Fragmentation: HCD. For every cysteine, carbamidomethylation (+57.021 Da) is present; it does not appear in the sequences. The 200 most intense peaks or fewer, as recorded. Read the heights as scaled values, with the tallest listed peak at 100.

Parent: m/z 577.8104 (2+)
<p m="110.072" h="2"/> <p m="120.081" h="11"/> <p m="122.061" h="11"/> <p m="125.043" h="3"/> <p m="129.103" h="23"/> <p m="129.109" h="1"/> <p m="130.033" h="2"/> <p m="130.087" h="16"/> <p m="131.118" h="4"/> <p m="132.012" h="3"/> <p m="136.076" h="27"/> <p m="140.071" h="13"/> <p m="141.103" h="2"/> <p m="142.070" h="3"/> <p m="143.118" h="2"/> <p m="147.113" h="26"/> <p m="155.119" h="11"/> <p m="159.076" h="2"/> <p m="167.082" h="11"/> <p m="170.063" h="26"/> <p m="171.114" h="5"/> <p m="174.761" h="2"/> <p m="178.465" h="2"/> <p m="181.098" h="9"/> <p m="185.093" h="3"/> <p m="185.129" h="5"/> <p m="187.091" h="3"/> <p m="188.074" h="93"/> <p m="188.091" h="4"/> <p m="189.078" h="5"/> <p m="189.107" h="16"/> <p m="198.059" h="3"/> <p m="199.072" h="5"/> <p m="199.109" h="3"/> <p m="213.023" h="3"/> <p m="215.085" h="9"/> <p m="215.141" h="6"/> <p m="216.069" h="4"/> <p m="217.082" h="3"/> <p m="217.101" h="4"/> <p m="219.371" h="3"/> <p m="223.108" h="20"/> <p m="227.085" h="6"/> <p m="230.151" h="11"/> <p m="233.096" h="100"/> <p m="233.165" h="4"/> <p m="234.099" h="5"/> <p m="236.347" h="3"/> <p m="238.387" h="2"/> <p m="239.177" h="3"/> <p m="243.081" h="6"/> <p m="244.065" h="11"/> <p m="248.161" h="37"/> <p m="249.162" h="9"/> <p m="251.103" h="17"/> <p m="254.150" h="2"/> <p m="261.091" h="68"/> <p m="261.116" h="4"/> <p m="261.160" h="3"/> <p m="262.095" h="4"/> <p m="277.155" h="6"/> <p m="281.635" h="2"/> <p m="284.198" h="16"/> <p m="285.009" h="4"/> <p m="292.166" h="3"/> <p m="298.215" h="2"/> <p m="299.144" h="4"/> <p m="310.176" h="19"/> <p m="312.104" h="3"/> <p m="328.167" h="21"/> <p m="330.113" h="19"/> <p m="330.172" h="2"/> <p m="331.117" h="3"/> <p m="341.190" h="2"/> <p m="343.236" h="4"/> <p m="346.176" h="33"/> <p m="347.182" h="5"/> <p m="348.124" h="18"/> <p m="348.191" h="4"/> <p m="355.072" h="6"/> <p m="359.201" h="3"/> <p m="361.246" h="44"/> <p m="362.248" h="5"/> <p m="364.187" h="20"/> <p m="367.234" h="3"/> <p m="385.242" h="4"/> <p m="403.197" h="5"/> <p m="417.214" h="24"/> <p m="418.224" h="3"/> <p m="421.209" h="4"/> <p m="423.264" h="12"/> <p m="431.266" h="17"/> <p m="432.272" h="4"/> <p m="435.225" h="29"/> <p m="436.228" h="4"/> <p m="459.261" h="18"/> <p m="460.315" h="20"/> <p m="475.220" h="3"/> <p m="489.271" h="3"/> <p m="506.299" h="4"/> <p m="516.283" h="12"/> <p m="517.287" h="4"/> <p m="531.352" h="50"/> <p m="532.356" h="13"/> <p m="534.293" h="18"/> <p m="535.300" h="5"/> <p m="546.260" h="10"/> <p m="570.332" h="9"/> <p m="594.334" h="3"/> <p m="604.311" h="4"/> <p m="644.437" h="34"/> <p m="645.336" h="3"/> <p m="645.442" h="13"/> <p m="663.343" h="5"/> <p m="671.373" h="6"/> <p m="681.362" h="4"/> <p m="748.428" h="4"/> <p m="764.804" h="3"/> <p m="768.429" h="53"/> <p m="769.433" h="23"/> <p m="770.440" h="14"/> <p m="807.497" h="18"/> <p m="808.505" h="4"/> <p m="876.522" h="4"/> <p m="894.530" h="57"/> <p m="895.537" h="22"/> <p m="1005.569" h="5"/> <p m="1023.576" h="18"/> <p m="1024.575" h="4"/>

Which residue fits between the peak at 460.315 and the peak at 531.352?
The gap equals 71.037 and corresponds to alanine (A), which has a residue mass of 71.037.

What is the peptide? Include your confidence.
MESYIAVLTK (99%)

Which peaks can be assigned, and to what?
147.113 = y1 +K, 248.161 = y2 +T, 361.246 = y3 +L, 460.315 = y4 +V, 531.352 = y5 +A, 644.437 = y6 +I, 807.497 = y7 +Y, 894.530 = y8 +S, 1023.576 = y9 +E, 261.091 = b2 +ME, 348.124 = b3 +S, 129.103 = y1-H2O, 130.087 = y1-NH3, 230.151 = y2-H2O, 343.236 = y3-H2O, 876.522 = y8-H2O, 1005.569 = y9-H2O, 243.081 = b2-H2O, 330.113 = b3-H2O, 233.096 = a2, 143.118 = internal AV-CO, 171.114 = internal AV, 185.129 = internal IA, 199.072 = internal ES-H2O, 215.141 = internal LT, 217.082 = internal ES, 223.108 = internal SY-CO, 249.162 = internal YI-CO, 251.103 = internal SY, 277.155 = internal YI, 284.198 = internal IAV, 346.176 = internal SYI-H2O, 348.191 = internal YIA, 364.187 = internal SYI, 435.225 = internal SYIA, 136.076 = imm. Y, 234.099 = a2 13C, 262.095 = b2 13C, 331.117 = b3-H2O 13C, 347.182 = internal SYI-H2O 13C, 362.248 = y3 13C, 436.228 = internal SYIA 13C, 532.356 = y5 13C, 645.442 = y6 13C, 808.505 = y7 13C, 895.537 = y8 13C, 1024.575 = y9 13C

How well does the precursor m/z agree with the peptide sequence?
m/z (calc) = 577.8099; error = +0.8 ppm.